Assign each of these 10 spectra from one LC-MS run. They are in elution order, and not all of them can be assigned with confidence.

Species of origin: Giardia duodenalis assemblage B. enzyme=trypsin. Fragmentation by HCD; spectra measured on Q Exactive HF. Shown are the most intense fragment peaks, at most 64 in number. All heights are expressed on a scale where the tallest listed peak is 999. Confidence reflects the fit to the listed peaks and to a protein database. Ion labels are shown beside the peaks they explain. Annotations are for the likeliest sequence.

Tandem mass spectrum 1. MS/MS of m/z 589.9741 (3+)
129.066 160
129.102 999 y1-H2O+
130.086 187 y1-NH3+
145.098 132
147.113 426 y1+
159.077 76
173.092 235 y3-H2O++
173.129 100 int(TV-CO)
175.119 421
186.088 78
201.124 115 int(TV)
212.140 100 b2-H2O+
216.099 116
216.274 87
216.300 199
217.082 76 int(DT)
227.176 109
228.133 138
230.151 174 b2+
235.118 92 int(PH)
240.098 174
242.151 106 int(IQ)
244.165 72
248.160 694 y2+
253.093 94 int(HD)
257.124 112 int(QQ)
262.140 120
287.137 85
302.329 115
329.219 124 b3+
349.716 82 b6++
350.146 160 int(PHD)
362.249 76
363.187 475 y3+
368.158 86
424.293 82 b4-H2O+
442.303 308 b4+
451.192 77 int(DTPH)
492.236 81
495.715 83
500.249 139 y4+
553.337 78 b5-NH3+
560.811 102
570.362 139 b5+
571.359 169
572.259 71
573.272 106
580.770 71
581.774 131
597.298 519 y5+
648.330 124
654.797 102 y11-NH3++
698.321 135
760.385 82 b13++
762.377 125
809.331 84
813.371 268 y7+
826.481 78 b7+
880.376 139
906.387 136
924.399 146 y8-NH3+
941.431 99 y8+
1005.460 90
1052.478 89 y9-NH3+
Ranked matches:
1. KTVIQQQQDTPHDTK via the M+1 peak: secure, 99%
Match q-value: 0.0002

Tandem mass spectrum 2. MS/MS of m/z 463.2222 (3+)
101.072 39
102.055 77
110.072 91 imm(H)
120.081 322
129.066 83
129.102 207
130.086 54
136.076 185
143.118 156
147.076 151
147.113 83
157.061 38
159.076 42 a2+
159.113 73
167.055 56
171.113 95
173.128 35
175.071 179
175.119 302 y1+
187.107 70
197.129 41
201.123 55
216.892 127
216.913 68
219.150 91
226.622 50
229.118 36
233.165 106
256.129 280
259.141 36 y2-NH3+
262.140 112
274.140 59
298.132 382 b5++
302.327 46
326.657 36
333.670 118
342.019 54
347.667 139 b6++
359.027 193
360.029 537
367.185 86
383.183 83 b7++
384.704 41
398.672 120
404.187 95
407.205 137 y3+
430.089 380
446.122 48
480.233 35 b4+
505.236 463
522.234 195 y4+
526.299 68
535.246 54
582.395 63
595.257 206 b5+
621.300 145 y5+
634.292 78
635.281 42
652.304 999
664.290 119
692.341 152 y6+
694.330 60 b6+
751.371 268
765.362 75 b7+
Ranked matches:
1. ADRHDVAVDMTR via the M+2 peak: probable, 90%
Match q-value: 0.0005
Protein: Dynein regulatory complex protein 12 (QR46_4784, A0A132NMJ8)
Residues: 71-82

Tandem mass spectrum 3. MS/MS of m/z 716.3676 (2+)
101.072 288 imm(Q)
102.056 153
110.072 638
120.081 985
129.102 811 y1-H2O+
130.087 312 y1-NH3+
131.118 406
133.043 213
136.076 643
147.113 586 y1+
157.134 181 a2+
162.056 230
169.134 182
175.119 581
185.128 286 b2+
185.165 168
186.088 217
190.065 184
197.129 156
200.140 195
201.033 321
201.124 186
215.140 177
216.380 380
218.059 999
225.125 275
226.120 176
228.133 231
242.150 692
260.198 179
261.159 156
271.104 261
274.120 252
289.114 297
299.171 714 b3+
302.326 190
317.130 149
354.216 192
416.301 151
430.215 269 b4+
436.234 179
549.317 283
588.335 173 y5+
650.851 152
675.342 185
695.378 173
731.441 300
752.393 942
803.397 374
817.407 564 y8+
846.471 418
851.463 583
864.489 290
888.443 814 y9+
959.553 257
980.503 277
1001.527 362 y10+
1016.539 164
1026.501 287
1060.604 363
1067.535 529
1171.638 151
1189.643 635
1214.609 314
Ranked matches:
1. IANMLAGGDVDQVK via the M+1 peak: secure, 99%
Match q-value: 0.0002

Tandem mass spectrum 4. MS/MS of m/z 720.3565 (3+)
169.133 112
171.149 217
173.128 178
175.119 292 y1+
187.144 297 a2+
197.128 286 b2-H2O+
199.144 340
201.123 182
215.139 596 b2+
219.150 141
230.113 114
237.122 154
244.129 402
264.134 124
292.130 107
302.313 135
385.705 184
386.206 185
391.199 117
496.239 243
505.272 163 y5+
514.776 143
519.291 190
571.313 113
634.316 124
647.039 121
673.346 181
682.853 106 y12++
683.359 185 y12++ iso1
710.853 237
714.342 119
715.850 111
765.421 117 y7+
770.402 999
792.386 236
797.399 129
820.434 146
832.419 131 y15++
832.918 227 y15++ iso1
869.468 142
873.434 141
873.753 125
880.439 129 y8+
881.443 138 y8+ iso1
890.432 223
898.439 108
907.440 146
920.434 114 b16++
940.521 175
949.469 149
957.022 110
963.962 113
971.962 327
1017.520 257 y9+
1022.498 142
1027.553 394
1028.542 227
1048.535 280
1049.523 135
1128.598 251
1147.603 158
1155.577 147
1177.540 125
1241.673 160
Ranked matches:
1. LTYDANNPIHHDFISTAAR via the M+3 peak: uncertain, 45%
2. LTYDAN[+0.9840]NPIHHDFISTAAR via the M+2 peak: outside chance, 30%
3. LTYDANN[+0.9840]PIHHDFISTAAR via the M+2 peak: outside chance, 20%
A deamidated peptide is hard to tell from a heavier isotope of the unmodified one.

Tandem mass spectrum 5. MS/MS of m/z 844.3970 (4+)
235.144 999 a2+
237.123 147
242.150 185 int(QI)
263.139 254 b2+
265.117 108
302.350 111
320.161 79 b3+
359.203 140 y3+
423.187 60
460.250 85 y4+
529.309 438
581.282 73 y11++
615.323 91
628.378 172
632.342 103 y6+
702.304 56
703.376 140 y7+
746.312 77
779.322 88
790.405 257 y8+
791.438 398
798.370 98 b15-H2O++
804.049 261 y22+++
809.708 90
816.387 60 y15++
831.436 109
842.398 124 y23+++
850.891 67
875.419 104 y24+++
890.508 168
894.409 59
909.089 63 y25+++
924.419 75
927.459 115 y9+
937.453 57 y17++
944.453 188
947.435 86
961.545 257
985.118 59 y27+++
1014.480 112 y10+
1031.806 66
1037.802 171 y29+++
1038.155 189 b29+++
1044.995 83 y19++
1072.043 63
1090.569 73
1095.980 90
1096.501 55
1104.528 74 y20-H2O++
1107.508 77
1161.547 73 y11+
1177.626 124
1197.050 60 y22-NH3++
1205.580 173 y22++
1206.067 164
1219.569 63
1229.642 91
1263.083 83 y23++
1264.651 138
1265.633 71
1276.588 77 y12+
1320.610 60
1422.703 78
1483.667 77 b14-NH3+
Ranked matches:
1. YVGTNNTVDPSHSQIENQLDFSHSATATPSR via the M+1 peak: favoured, 75%
2. YVGTNN[+0.9840]TVDPSHSQIENQLDFSHSATATPSR: outside chance, 10%
3. YVGTN[+0.9840]NTVDPSHSQIENQLDFSHSATATPSR: outside chance, 10%
A deamidated peptide is hard to tell from a heavier isotope of the unmodified one.

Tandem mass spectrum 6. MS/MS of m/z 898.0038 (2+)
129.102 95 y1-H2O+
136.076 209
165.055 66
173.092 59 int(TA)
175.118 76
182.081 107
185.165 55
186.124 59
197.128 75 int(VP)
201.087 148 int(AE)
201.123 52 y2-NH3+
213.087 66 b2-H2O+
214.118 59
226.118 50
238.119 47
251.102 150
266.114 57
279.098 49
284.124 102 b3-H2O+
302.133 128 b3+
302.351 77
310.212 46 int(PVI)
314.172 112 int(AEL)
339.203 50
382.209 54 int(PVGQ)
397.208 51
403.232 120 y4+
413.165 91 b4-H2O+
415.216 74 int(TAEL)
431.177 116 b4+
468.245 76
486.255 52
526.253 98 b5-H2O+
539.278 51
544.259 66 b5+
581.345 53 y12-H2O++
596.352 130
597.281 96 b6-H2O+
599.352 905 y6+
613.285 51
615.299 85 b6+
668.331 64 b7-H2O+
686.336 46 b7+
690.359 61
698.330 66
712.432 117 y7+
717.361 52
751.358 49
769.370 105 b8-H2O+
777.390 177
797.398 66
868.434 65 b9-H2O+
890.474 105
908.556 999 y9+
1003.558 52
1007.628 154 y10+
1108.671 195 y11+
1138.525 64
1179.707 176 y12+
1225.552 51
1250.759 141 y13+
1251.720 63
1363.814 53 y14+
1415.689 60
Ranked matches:
1. ETAELAATVPVIPVGQAK via the M+1 peak: secure, 99%
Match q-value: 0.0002

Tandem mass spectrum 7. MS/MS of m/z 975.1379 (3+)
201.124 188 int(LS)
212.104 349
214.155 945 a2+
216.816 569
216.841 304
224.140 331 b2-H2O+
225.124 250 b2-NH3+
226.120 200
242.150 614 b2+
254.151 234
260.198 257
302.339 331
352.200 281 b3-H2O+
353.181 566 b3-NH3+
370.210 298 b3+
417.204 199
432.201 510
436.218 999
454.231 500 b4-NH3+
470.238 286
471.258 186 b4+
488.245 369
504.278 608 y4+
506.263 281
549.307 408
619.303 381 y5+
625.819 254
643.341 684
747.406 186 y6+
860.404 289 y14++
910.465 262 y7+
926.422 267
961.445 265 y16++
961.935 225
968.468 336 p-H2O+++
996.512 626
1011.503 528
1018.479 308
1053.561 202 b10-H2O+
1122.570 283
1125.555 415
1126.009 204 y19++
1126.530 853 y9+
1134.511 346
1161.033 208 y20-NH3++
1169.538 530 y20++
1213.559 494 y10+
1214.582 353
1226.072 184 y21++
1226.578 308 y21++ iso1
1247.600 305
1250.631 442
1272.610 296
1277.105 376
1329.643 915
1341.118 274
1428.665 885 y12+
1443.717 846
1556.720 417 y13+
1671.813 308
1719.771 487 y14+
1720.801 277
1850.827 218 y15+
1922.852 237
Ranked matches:
1. QLQTLSSELAMYQSQSSEYKDSIER via the M+2 peak: secure, 99%
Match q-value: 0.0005
Protein: Viral A-type inclusion protein repeat protein/ Coiled-coil protein (QR46_3994, A0A132NPU0)
Residues: 804-828

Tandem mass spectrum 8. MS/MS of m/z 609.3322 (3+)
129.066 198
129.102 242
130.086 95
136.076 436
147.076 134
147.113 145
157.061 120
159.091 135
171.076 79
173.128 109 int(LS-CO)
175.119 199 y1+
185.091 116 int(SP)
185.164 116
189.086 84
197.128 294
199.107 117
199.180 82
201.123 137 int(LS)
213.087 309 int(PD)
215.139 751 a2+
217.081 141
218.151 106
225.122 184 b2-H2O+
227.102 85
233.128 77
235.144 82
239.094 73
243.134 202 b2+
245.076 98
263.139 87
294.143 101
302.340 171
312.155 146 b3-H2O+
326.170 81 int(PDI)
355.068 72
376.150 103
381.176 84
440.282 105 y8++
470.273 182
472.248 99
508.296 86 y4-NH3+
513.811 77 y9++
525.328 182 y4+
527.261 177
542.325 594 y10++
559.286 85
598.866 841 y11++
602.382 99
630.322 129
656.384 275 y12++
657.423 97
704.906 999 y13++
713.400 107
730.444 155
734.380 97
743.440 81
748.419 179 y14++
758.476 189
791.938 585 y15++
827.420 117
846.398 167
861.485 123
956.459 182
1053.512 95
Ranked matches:
1. ELSSPDIGFGLAIPRPR via the M+1 peak: probable, 90%
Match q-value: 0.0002

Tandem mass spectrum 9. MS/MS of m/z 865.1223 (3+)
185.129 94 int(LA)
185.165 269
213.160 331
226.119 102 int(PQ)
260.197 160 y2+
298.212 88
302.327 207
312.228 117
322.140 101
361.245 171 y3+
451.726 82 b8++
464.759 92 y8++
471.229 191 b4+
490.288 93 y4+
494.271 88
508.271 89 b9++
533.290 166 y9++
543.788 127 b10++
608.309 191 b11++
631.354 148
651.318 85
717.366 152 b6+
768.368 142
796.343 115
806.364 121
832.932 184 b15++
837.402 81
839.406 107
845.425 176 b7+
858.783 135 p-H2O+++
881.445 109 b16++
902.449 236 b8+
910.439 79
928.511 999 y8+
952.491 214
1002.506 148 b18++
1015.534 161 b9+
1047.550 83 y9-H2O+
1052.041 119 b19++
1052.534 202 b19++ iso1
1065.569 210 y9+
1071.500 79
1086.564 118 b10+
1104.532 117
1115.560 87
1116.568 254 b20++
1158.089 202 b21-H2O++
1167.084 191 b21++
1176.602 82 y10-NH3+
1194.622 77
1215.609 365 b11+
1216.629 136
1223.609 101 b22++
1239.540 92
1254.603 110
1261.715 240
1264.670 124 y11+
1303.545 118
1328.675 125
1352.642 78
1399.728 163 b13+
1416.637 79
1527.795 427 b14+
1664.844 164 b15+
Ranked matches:
1. ARQDFVQGLAELAQHPQNVETIK via the M+1 peak: secure, 99%
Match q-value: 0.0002
Protein: Axoneme central apparatus protein (QR46_0769, A0A132NYU0)
Residues: 17-39

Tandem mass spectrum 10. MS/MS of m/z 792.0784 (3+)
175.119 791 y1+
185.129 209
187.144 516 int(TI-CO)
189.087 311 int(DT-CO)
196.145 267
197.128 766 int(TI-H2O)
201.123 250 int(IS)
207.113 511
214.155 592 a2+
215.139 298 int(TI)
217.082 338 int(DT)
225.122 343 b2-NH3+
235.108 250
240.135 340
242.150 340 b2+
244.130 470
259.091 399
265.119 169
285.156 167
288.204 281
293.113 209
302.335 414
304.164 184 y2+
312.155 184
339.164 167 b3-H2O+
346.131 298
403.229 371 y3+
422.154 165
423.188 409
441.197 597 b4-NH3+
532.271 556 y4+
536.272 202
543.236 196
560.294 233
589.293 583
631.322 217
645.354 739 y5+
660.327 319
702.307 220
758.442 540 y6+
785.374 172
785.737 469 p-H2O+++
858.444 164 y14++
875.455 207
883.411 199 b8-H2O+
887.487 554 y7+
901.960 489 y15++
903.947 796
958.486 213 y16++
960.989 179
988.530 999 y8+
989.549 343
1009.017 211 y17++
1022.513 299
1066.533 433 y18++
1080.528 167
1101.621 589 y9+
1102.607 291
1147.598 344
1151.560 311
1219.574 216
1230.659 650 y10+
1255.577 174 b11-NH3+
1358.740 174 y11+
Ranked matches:
1. QLDTISDQNKELTELLEVER via the M+1 peak: secure, 99%
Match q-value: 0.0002
Protein: Chromosome segregation protein SMC (QR46_1833, A0A132NVN1)
Residues: 379-398